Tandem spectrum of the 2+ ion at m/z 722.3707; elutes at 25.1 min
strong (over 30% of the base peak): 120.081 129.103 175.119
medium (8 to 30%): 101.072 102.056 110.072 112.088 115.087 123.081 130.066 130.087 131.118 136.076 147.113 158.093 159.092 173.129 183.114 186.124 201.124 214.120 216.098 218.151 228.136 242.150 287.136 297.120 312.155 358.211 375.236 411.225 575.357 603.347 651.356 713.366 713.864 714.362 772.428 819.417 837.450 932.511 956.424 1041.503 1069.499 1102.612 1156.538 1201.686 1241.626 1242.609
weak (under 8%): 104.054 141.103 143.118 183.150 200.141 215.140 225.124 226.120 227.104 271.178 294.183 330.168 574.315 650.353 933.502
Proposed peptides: {"(-17.03)-QANGPRDFSISIR": "secure, 99%"}
Precursor error: +0.2 ppm
Share of listed intensity explained: 34%
Backbone bonds with an ion: 7 of 12
Precursor neutral mass: 1442.727 Da
Residues the ladder does not order: Q1-N3, G4-R6, D7-F8
Assigned peaks:
175.12 y1
375.24 y3
575.36 y5
837.45 y7
574.32 y10^2+
297.12 b3
956.42 b9
1069.50 b10
1156.54 b11
158.09 y1-NH3
271.18 y2-NH3
358.21 y3-NH3
713.37 precursor-H2O^2+
713.86 precursor-NH3^2+
101.07 imm. Q
112.09 imm. R-NH3
120.08 imm. F
714.36 precursor-NH3^2+ 13C

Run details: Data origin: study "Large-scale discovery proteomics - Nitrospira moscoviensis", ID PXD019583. In terms of species, the sample is from Nitrospira moscoviensis. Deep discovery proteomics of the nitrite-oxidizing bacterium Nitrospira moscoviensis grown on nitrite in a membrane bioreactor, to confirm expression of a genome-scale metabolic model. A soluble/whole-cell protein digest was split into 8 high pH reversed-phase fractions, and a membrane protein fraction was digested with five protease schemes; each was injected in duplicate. Recorded for this sample: strain: M-1; genome: NZ_CP011801.1; material: cells; medium: NOB mineral salts medium with nitrite; setting: membrane bioreactor, steady state; extract: membrane protein fraction (DDM solubilised). Proteins were proteolysed with trypsin. Measured on Q Exactive.